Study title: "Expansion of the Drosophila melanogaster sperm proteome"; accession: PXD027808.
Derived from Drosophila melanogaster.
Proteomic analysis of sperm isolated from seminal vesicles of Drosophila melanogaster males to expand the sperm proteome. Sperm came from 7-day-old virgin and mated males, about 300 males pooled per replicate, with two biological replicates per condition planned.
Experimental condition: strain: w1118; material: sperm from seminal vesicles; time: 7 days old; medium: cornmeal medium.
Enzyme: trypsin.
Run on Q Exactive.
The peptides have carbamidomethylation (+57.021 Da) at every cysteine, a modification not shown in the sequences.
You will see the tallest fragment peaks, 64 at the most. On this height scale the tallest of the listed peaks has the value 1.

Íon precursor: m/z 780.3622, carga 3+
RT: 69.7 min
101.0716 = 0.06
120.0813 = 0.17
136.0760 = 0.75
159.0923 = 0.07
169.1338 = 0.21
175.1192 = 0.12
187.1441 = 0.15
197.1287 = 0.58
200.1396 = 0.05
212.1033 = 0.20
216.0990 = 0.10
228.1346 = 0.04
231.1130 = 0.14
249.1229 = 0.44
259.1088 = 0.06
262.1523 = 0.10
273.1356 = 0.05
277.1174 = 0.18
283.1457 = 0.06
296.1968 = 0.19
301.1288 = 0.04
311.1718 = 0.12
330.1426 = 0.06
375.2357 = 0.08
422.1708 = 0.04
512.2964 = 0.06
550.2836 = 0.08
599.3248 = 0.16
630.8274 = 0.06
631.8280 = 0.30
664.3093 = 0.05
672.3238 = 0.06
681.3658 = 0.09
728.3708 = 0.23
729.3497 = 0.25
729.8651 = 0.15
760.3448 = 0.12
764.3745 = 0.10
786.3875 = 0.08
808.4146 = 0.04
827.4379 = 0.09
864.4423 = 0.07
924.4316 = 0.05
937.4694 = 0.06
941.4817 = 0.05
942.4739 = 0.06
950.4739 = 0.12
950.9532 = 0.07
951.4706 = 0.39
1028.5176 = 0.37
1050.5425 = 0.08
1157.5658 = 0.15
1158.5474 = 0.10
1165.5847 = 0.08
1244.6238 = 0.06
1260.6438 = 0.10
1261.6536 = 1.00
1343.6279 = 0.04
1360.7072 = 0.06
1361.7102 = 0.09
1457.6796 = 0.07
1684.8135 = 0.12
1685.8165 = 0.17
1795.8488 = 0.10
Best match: EFYSQNINWESNVESHLSR
Estimated confidence: 0.99
Modifications: none; Molecular formula: C102H147N29O35; Calculated monoisotopic mass: 2338.0614 Da; Error: +1.4 ppm; Cleavages seen: 14 of 18; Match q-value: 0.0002; Protein: Transcriptional cofactor Bfc (Bfc, Q9W0I5); Position in protein: 122-140; Observed mass: 2338.065 Da; Residues whose order the peaks leave open: E1-F2, Y3-Q5, N6-I7
Interpreted peaks: 101.07 = imm(Q), 120.08 = imm(F), 136.08 = imm(Y), 159.09 = imm(W), 175.12 = y1, 249.12 = a2, 259.11 = b2-H2O, 262.15 = y2, 277.12 = b2, 330.14 = SQN internal, 375.24 = y3, 422.17 = b3-H2O, 512.30 = y4, 599.32 = y5, 672.32 = y11 2+, 728.37 = y6, 729.35 = y12 2+, 827.44 = y7, 941.48 = y8, 1028.52 = y9, 1157.57 = y10, 1343.63 = y11, 1457.68 = y12, 1684.81 = y14, 1685.82 = y14 13C, 1795.85 = y15-NH3